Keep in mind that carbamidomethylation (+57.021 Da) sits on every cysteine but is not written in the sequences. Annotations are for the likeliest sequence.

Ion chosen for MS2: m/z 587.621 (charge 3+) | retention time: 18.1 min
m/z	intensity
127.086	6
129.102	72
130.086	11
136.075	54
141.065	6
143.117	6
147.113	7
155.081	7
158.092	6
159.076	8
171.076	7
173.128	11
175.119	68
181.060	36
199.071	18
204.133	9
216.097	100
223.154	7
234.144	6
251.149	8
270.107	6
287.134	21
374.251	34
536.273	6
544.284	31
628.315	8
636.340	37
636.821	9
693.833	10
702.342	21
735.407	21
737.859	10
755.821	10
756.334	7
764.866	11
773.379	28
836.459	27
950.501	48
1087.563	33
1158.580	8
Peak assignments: 158.092: y1-17; 175.119: y1; 199.071: b2-17; 216.097: b2; 270.107: b3-17; 287.134: b3; 374.251: y3; 544.284: y9(2+); 628.315: y11-17(2+); 636.340: y5; 636.821: y11(2+); 693.833: y12-17(2+); 702.342: y12(2+); 735.407: y6; 737.859: y13(2+); 764.866: y14-17(2+); 773.379: y14(2+); 836.459: y7; 950.501: y8; 1087.563: y9; 1158.580: y10
Shortlist: {"SQAAMNAHNTVFDAKR": "99%"}
Mods: none | Formula: C73H117N25O24S | Bonds covered: 12 of 15 | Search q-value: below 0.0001 | Source protein: Protein heat shock protein Hsp70 (HSP70A, B7FQ84) | Species: Phaeodactylum tricornutum | Neutral mass: 1759.841 Da | Order not shown by the fragments: S1-Q2, F12-D13, A14-K15

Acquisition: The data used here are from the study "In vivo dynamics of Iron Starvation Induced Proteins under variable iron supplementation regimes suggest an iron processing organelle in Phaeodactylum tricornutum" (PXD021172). The sample derives from Phaeodactylum tricornutum. Conditions of this sample: material: cells. Proteolysis was carried out with trypsin. The instrument used was Q Exactive Plus.